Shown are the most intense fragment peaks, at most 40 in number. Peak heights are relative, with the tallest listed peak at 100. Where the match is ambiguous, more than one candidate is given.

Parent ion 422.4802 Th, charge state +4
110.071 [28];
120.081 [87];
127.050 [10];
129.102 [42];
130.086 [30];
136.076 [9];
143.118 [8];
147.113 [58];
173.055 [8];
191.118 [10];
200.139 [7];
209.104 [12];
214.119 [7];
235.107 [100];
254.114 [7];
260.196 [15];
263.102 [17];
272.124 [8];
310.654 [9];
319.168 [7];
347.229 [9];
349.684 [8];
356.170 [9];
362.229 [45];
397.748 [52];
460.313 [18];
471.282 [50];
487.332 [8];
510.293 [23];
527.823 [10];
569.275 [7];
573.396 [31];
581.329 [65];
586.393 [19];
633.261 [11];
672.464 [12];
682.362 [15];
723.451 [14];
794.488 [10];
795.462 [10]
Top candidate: M(+15.99)KDQNLFAHVNLLK
Certainty: 75%
Alternative assignments: M(+15.99)KDQNIFAHVNLLK (prob. 20%)
Measured neutral mass: 1685.892 Da
Peaks accounted for (first sequence): imm(H) (110.071) | imm(F) (120.081) | y1-H2O+ (129.102) | y1-NH3+ (130.086) | y1+ (147.113) | internal-AH (209.104) | internal-VN (214.119) | y2+ (260.196) | internal-FAH (356.170) | y6++ (362.229) | y7++ (397.748) | y8++ (471.282) | y9++ (527.823) | y5+ (586.393) | b5+ (633.261) | y6+ (723.451) | y7+ (794.488)

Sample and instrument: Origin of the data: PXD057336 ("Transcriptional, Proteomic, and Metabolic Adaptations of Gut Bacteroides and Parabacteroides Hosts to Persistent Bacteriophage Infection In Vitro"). The proteins were cleaved with trypsin. MS/MS on Orbitrap Exploris 480, fragmentation by HCD.